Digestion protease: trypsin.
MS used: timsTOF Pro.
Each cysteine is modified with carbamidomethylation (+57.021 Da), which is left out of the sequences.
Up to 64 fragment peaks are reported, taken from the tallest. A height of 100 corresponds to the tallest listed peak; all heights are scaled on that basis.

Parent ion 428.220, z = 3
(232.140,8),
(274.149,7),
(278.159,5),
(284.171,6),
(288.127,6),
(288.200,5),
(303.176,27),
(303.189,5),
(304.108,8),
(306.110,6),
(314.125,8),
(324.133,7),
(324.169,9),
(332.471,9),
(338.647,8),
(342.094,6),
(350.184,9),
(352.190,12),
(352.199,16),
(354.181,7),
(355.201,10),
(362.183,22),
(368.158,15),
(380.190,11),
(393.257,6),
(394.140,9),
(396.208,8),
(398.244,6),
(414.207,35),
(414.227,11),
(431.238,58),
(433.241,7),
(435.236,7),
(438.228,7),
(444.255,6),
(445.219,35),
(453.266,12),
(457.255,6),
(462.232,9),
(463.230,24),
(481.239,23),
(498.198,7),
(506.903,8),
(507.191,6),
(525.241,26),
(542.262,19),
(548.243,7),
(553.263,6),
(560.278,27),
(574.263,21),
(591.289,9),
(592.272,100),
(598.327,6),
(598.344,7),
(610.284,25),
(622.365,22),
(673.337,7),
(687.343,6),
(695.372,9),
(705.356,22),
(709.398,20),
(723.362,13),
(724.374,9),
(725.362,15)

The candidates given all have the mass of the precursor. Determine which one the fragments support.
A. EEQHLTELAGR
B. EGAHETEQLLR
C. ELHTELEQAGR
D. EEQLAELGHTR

Choice C (ELHTELEQAGR).

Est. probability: 99%
Peak assignments: 592.27 is b5-H2O; 431.24 is y4; 414.21 is y4-NH3; 303.18 is y3; 560.28 is y5; 610.28 is b5; 463.23 is b4-H2O; 481.24 is b4; 362.18 is b6^2; 705.36 is b6-H2O; 542.26 is y5-H2O; 352.20 is a3; 368.16 is internal HTE; 723.36 is b6; 380.19 is b3; 695.37 is a6; 232.14 is y2